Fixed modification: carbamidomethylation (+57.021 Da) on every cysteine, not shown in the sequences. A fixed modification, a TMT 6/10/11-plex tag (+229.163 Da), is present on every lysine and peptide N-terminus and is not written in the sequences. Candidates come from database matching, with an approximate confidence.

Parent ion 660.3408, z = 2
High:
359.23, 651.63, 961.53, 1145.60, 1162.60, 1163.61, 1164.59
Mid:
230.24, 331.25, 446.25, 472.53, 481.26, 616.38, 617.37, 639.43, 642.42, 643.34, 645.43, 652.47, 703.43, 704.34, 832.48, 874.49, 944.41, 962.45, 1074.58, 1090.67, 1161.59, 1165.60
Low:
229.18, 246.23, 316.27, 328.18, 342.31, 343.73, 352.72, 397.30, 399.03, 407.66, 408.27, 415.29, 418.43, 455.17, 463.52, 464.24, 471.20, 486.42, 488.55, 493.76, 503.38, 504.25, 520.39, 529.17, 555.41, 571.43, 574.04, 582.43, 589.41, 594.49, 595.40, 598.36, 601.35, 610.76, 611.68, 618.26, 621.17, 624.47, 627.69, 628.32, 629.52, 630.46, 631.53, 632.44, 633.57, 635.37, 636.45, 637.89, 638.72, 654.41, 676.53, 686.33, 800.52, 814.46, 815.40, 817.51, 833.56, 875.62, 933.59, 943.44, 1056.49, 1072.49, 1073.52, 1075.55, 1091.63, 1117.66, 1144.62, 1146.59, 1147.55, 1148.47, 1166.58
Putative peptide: ESGNSQELAR
Probability correct: 99%
Precursor mass error: -0.7 ppm | Intensity explained: 55% | Bond coverage: 8 of 9 | Source protein: RNA N(6)-adenosine-methyltransferase METTL16 (METTL16, Q86W50) | Protein positions: 415-424 | Taxon: Homo sapiens | Precursor neutral mass: 1318.667 Da
Peaks accounted for:
* 246.23 = y2
* 616.38 = y5
* 703.43 = y6
* 817.51 = y7
* 874.49 = y8
* 961.53 = y9
* 481.26 = y9^2
* 446.25 = b2
* 503.38 = b3
* 617.37 = b4
* 704.34 = b5
* 832.48 = b6
* 1074.58 = b8
* 1145.60 = b9
* 229.18 = y2-NH3
* 342.31 = y3-NH3
* 800.52 = y7-NH3
* 331.25 = a1
* 359.23 = b1 or y3
* 651.63 = prec-H2O^2
* 618.26 = b4 M+1
* 833.56 = b6 M+1
* 875.62 = y8 M+1
* 962.45 = y9 M+1
* 1075.55 = b8 M+1
* 1146.59 = b9 M+1

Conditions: The specimen is from Homo sapiens. The digest was prepared with trypsin. Fragmentation by CID; spectra measured on Orbitrap Fusion Lumos. MS2 resolution: low (0.5 m/z tolerance).